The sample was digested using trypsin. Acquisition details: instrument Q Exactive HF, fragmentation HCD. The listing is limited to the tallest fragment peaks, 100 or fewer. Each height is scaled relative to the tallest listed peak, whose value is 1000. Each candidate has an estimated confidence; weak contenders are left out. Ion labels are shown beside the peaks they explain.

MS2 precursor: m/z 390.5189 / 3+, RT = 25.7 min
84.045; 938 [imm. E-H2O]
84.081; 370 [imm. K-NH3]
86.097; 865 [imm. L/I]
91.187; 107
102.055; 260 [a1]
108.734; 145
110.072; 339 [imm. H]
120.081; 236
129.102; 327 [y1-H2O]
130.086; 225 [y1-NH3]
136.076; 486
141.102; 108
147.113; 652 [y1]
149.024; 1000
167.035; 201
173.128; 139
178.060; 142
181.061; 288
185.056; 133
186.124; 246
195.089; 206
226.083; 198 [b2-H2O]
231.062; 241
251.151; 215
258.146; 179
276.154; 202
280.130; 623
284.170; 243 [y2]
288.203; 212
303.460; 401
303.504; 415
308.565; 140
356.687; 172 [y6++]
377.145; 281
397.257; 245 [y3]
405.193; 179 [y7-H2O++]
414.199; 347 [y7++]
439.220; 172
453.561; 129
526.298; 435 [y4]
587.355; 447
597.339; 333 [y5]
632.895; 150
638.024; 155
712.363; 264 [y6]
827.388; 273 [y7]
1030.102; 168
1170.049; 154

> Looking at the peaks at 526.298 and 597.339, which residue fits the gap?
The residue mass of alanine (A) is 71.037, which matches the gap of 71.041.

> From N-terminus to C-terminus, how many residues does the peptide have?
Its length is 10 residues.

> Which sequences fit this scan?
ENVDDAELHK [confident]

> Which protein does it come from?
RE02581p (Nrd1, Q5U158), residues 278 to 287.